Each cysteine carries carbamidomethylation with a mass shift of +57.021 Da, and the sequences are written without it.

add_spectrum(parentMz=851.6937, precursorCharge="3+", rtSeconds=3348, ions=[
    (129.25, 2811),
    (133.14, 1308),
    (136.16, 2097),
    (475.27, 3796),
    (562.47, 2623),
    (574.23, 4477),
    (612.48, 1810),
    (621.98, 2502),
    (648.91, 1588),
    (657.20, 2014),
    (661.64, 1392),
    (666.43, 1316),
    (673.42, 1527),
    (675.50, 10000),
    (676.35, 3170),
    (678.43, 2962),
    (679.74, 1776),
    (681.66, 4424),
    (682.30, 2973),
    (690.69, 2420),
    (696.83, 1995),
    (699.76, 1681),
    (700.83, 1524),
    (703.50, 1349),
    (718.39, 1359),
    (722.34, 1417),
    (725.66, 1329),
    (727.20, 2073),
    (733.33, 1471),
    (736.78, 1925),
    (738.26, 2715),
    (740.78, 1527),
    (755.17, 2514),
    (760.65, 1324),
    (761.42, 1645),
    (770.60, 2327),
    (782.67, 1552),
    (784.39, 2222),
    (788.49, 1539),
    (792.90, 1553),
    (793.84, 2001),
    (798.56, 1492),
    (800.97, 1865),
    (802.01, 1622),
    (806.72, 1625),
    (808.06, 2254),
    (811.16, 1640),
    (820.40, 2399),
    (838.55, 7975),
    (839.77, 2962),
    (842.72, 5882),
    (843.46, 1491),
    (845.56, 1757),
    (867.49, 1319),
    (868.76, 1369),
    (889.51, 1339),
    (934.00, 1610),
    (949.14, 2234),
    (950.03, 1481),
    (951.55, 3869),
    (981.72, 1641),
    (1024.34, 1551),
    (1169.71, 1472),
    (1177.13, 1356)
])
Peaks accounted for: 475.27: y4, 574.23: y5 +V, 675.50: y6 +T, 838.55: y7 +Y, 951.55: y8 +I, 1169.71: y10 +SM, 562.47: b10²⁺, 820.40: y7-H2O, 733.33: b7-H2O, 792.90: b14-H2O²⁺, 136.16: Y immonium, 676.35: y6 iso1
Call: LGACPHDCPDTCSMIYTVENGR 0.90
Mods: only the fixed ones
Elemental formula: C103H161N31O37S4
Monoisotopic mass: 2552.0553 Da
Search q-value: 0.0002
Precursor neutral mass: 2552.059 Da
Residues whose order the peaks leave open: L1-D10, T11-C12, S13-M14, E19-R22

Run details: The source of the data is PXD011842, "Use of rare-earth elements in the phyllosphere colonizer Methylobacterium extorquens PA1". The sample originates from Methylorubrum extorquens PA1. Sample details: strain: PA1; material: bacterial cells; setting: in planta (Arabidopsis thaliana phyllosphere). Enzyme: trypsin. Setup: Orbitrap Fusion, HCD. Expect fragment mass errors of up to 0.5 m/z.